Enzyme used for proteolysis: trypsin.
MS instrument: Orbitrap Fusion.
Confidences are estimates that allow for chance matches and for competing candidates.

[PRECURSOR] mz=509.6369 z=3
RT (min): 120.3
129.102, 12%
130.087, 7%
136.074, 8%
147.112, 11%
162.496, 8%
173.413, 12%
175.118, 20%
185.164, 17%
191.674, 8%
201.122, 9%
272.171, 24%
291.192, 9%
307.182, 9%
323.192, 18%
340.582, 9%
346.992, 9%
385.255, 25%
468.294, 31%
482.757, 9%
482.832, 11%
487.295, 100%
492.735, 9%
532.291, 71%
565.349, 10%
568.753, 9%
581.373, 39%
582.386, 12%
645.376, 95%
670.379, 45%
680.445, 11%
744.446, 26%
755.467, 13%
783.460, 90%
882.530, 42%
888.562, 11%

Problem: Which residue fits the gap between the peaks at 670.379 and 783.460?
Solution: A residue mass of 113.084, that of leucine or isoleucine (L/I), matches the observed gap of 113.081.

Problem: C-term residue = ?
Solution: Residue: arginine (R).

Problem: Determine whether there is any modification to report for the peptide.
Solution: Yes. The peptide carries the following: oxidation on M10.

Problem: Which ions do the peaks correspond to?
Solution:
- 175.12: y1 +R
- 272.17: y2 +P
- 385.26: y3 +I
- 532.29: y4 +M(+15.99)
- 645.38: y5 +L
- 323.19: y5^2
- 744.45: y6 +V
- 307.18: b5^2
- 670.38: b6 +G
- 783.46: b7 +L
- 882.53: b8 +V
- 468.29: y4-CH4SO
- 581.37: y5-CH4SO
- 291.19: y5-CH4SO^2
- 680.45: y6-CH4SO
- 755.47: a7

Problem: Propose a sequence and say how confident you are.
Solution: KLELEGLVLM(+15.99)IPR [very high]

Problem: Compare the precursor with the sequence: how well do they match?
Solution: The error is -0.9 ppm relative to the theoretical m/z of 509.6373.

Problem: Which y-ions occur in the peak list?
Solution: y1, y2, y3, y4, y5 and y6.

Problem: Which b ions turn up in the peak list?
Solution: b5, b6, b7 and b8.

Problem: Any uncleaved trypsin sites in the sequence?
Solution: The missed-cleavage count is 1, with no cut after K1.